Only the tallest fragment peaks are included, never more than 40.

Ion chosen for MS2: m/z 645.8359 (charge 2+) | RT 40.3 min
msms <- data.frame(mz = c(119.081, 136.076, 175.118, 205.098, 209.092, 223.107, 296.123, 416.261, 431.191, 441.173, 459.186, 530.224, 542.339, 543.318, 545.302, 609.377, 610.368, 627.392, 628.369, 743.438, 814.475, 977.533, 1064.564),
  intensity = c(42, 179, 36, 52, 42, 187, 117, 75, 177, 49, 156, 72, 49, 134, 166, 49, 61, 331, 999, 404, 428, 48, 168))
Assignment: EPSYAVVEQLR (prob. 99%)
Calculated mass: 1289.6616 Da
Intensity explained: 47%
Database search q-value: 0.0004
Measured neutral mass: 1289.657 Da
Peptide ends: one end was not made by the enzyme
Ions assigned: 814.475 -> y7, 743.438 -> y6, 136.076 -> immonium Y, 1064.564 -> y9, 545.302 -> y4, 459.186 -> b4-H2O, 296.123 -> b3-H2O, 416.261 -> y3, 530.224 -> b5-H2O, 977.533 -> y8, 209.092 -> b2-H2O, 175.118 -> y1

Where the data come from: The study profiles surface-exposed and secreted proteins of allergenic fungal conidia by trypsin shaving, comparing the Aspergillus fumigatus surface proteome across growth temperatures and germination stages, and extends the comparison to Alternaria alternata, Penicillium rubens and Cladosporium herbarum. Enzyme used for proteolysis: trypsin. MS instrument: Q Exactive.